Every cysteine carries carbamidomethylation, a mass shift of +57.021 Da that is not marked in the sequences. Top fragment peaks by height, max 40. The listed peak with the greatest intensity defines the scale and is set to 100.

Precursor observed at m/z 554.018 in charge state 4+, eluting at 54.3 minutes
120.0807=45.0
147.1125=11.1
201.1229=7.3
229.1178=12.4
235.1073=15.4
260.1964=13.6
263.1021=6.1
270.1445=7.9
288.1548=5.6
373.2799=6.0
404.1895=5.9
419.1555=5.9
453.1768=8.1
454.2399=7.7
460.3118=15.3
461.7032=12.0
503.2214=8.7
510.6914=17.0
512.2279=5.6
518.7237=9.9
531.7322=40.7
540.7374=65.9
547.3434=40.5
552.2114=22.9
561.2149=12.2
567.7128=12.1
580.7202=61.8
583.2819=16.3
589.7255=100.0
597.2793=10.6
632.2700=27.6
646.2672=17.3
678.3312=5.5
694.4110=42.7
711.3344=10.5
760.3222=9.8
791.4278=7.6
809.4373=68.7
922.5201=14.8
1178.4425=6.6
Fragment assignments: 147.1125 = y1 +K; 260.1964 = y2 +L; 373.2799 = y3 +L; 460.3118 = y4 +S; 547.3434 = y5 +S; 694.4110 = y6 +F; 809.4373 = y7 +D; 922.5201 = y8 +L; 552.2114 = b4; 453.1768 = b7^2 +SHE; 510.6914 = b8^2 +D; 561.2149 = b9^2 +T; 1178.4425 = b10 +G; 589.7255 = b10^2; 646.2672 = b11^2 +I; 760.3222 = b13^2 +LD; 791.4278 = y7-H2O; 454.2399 = b4-H3PO4; 678.3312 = b6-H3PO4; 404.1895 = b7-H3PO4^2; 461.7032 = b8-H3PO4^2; 512.2279 = b9-H3PO4^2; 540.7374 = b10-H3PO4^2; 580.7202 = b10-H2O^2; 597.2793 = b11-H3PO4^2; 711.3344 = b13-H3PO4^2; 201.1229 = internal-SL; 229.1178 = internal-LD; 235.1073 = internal-FS; 263.1021 = internal-DF; 270.1445 = internal-SSL-H2O; 288.1548 = internal-SSL; 120.0807 = imm F
Shortlist:
  RIS(ph)DSHEDTGILDFSSLLK	likely, 80%
  RISDS(ph)HEDTGILDFSSLLK	unlikely, 15%
From protein: Myosin-binding protein C, cardiac-type (MYBPC3, Q14896); Protein positions: 282-300; Species: Homo sapiens; Measured neutral mass: 2212.043 Da

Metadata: Sample organism: Homo sapiens. Conditions of this sample: material: right atrium biopsy; clinical group: mitral valve regurgitation; fraction: 8. The proteins had been digested by trypsin. Fragment spectra were generated by HCD and measured on Q Exactive.